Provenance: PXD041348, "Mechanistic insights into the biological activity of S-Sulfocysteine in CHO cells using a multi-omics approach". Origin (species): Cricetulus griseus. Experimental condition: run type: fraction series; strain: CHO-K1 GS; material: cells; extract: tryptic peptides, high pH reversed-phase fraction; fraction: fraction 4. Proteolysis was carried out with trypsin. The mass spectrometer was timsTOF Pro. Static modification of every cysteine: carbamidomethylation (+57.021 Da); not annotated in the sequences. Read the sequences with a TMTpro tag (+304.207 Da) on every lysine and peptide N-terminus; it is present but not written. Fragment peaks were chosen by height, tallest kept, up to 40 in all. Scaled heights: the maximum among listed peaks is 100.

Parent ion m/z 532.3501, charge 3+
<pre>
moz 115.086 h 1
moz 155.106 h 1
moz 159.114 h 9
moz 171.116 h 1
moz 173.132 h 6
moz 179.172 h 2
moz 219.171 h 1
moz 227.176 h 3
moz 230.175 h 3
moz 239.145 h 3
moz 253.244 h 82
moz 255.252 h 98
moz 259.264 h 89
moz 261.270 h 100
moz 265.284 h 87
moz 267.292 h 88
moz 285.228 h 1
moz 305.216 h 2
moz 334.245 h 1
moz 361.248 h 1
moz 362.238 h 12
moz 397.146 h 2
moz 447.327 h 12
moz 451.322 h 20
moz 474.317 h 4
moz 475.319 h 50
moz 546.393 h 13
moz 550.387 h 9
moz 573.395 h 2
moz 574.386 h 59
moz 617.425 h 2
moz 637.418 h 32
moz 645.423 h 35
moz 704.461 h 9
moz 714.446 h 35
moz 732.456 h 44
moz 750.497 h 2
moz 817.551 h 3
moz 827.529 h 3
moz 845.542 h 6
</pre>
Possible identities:
- GLVASLISVK, probability 99%
Precursor error: -1.9 ppm; Share of listed intensity explained: 37%; Backbone bonds with an ion: 9 of 9; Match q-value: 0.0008; Taxon: Cricetulus griseus; Stretches of unproven order: none
Peak annotations:
* 305.216 = intact tag
* 334.245 = a1
* 362.238 = b1
* 447.327 = a2
* 451.322 = y1
* 475.319 = b2
* 546.393 = a3
* 550.387 = y2
* 574.386 = b3
* 617.425 = a4
* 637.418 = y3
* 645.423 = b4
* 704.461 = a5
* 714.446 = b5-H2O
* 732.456 = b5
* 750.497 = y4
* 827.529 = b6-H2O
* 845.542 = b6